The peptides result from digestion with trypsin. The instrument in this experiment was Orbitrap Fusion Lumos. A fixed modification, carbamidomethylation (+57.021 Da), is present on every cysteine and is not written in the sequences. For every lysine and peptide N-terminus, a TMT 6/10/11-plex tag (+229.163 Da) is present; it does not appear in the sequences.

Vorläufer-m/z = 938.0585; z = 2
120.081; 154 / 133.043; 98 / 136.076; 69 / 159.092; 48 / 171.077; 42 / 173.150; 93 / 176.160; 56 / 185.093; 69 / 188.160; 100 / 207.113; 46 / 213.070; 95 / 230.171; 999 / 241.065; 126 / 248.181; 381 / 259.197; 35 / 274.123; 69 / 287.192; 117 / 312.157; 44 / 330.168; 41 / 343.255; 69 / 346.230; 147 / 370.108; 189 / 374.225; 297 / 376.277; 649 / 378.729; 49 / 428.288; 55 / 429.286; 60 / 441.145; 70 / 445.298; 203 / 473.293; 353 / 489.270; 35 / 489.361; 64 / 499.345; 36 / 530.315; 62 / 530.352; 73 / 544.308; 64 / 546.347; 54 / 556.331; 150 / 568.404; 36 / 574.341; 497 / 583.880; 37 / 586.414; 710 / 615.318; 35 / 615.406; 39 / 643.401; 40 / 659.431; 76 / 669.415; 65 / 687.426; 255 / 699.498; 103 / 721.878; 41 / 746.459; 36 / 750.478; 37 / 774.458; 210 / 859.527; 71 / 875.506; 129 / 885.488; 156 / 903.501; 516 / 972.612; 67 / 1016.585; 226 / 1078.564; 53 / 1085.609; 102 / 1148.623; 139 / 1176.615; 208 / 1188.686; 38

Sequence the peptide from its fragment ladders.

The precursor has m/z 938.0585 and charge 2+, which gives a neutral mass of 1874.102 Da.

The y-ion series, read from the C-terminus, with a start of 19.018 (water plus a proton):
y1 376.277: +357.259 = K(+229.16)
y2 489.361: +113.084 = L/I
y3 586.414: +97.053 = P
y4 699.498: +113.084 = L/I
y5 859.527: +160.029 = C(+57.02)
y6 972.612: +113.085 = L/I
y8 1188.686: +216.074 = maybe D + T, or E + S; order not shown
The whole peptide (MH+) lies 686.42 above the last y ion, matching an open gap

Here is the b series, read from the N-terminus and starting from a proton (1.007):
b1 287.192: +286.185 = G with the terminal +229.16
b2 374.225: +87.033 = S
b3 473.293: +99.068 = V
b4 574.341: +101.048 = T
b5 687.426: +113.085 = L/I
b6 774.458: +87.032 = S
b7 903.501: +129.043 = E
b8 1016.585: +113.084 = L/I
b9 1176.615: +160.030 = C(+57.02)

It matches GSVTLSEICLPLK, which is 1874.095 Da by calculation. Note that the steps do not separate L from I.

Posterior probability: 0.99
Peaks accounted for:
m/z 133.043: Imm-C(cam)
m/z 230.171: tag ion
m/z 259.197: a1
m/z 274.123: internal IC
m/z 287.192: b1
m/z 312.157: internal LSE-H2O
m/z 330.168: internal LSE
m/z 346.230: a2
m/z 374.225: b2
m/z 376.277: y1
m/z 445.298: a3
m/z 473.293: b3
m/z 489.361: y2
m/z 546.347: a4
m/z 556.331: b4-H2O
m/z 568.404: y3-H2O
m/z 574.341: b4
m/z 586.414: y3
m/z 659.431: a5
m/z 669.415: b5-H2O
m/z 687.426: b5
m/z 699.498: y4
m/z 746.459: a6
m/z 774.458: b6
m/z 859.527: y5
m/z 875.506: a7
m/z 885.488: b7-H2O
m/z 903.501: b7
m/z 972.612: y6
m/z 1016.585: b8
m/z 1148.623: a9
m/z 1176.615: b9
m/z 1188.686: y8